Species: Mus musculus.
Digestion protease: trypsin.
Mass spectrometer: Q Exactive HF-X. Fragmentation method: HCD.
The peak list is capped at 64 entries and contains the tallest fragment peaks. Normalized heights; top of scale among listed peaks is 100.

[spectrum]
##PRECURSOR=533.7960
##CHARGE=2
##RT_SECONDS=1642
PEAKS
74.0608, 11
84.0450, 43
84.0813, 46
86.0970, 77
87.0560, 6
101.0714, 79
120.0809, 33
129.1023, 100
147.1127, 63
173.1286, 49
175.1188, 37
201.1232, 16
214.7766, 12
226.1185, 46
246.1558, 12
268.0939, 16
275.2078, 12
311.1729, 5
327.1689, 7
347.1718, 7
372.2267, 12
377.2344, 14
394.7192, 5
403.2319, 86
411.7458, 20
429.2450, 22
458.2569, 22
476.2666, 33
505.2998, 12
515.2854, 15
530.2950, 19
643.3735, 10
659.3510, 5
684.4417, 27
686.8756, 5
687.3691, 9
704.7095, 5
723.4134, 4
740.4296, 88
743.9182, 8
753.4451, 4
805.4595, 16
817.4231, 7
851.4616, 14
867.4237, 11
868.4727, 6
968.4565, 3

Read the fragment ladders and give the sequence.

For the precursor at m/z 533.7960 in charge state 2+, the neutral mass is 1065.577 Da.

We read the y series from the C-terminus, starting from water plus a proton (19.018):
y1 147.1127: +128.0949 = K
y3 372.2267: +225.1140 = a gap that may be P + Q (this step gives no order)
y4 429.2450: +57.0183 = G
y5 530.2950: +101.0500 = T
y6 643.3735: +113.0785 = L/I
y7 740.4296: +97.0561 = P
y8 868.4727: +128.0431 = Q
The last y ion falls 198.11 short of MH+, which corresponds to a gap that may be P + T (this step gives no order)

These steps get as far as {198.11}QPLTG{225.1140}K, leaving the gaps open. L is written for L/I.

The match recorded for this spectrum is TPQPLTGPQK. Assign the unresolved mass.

- TP: calculated 198.100, observed 198.11
- PQ: calculated 225.111, observed 225.1140
Whole peptide: calculated 1065.582 Da, measured 1065.577.

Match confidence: 99%
Fragment annotation: 74.0608: a1; 84.0450: Q-NH3 immonium; 84.0813: K-NH3 immonium; 86.0970: L/I immonium; 101.0714: Q immonium; 129.1023: y1-H2O; 147.1127: y1; 327.1689: b3; 372.2267: y3; 429.2450: y4; 530.2950: y5; 643.3735: y6; 723.4134: y7-NH3; 740.4296: y7; 851.4616: y8-NH3; 868.4727: y8